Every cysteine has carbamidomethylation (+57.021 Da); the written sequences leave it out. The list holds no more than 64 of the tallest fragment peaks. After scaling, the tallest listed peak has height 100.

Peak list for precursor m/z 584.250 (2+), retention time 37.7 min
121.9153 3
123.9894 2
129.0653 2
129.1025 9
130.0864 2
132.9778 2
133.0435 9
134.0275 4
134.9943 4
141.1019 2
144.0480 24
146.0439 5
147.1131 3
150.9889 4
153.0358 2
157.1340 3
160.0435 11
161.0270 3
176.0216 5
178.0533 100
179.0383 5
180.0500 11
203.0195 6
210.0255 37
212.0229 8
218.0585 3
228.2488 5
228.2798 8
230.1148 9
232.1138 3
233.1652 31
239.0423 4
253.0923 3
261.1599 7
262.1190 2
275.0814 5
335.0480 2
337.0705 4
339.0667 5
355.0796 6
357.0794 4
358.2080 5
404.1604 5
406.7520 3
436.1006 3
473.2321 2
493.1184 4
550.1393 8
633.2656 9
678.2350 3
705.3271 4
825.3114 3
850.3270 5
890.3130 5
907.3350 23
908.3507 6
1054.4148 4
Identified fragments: 230.1148 -> y2 +PN; 358.2080 -> y3 +K; 473.2321 -> y4 +D; 633.2656 -> y5 +C; 850.3270 -> y7 +GC; 907.3350 -> y8 +G; 1054.4148 -> y9 +F; 261.1599 -> b2 +LF; 890.3130 -> y8-NH3; 233.1652 -> a2; 262.1190 -> int. FGG; 275.0814 -> int. GGC; 404.1604 -> int. CDK; 493.1184 -> int. GCCD; 133.0435 -> immonium C(cam)
ID: LFGGCCDKPN - 99%
Formula: C48H74N14O16S2; Calculated mass: 1166.4849 Da; Backbone bonds with an ion: 7 of 9; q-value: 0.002; Observed mass: 1166.485 Da; Order not fixed by the main ion series: G4-C5, P9-N10

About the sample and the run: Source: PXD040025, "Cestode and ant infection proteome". The sample analysed here came from Temnothorax nylanderi. Protease used: trypsin. For these measurements the instrument was Q Exactive HF and fragmentation was done by HCD.